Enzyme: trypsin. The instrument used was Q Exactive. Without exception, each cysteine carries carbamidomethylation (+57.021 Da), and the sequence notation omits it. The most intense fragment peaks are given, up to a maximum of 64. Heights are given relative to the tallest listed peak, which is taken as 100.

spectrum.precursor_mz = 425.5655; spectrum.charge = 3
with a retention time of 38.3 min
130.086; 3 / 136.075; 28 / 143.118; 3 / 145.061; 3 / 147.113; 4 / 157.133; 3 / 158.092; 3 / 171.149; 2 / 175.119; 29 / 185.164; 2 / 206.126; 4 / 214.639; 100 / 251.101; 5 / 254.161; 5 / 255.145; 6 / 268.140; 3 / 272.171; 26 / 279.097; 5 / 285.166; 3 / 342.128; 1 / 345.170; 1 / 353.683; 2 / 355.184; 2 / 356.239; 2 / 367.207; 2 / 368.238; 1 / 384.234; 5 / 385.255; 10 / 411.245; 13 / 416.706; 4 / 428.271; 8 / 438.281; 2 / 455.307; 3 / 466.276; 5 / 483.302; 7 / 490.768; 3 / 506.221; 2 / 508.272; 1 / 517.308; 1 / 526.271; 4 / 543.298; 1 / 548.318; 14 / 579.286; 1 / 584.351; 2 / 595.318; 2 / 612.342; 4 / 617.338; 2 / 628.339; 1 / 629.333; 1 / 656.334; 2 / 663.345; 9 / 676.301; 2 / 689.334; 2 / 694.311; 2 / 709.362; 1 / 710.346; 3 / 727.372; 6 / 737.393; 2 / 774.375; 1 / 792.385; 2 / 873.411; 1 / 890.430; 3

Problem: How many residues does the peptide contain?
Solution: 10 amino acid residues.

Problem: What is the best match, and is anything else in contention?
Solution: QRVVEDYIPR
Est. probability: 99%

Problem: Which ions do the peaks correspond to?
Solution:
- 175.119: y1
- 136.075: imm Y
- 272.171: y2
- 548.318: y4
- 385.255: y3
- 663.345: y5
- 483.302: b4
- 727.372: b6
- 255.145: y2-NH3
- 384.234: b3
- 279.097: int. DY
- 251.101: int. DY-CO
- 466.276: b4-NH3
- 254.161: y2-H2O
- 612.342: b5
- 285.166: b2
- 455.307: a4
- 268.140: b2-NH3
- 158.092: y1-NH3
- 890.430: b7
- 710.346: b6-NH3
- 792.385: y6
- 595.318: b5-NH3
- 356.239: a3
- 367.207: b3-NH3
- 355.184: b6-H2O++
- 584.351: a5
- 873.411: b7-NH3
- 709.362: b6-H2O
- 774.375: y6-H2O

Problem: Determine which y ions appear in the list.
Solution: y1, y2, y3, y4, y5 and y6.

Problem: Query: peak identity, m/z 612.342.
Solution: That peak, m/z 612.342, is b5: the first 5 residues (QRVVE), charge 1+.

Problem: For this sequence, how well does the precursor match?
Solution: The error is -2.5 ppm relative to the theoretical m/z of 425.5666.

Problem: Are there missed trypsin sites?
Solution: The number of missed sites is 1: after R2.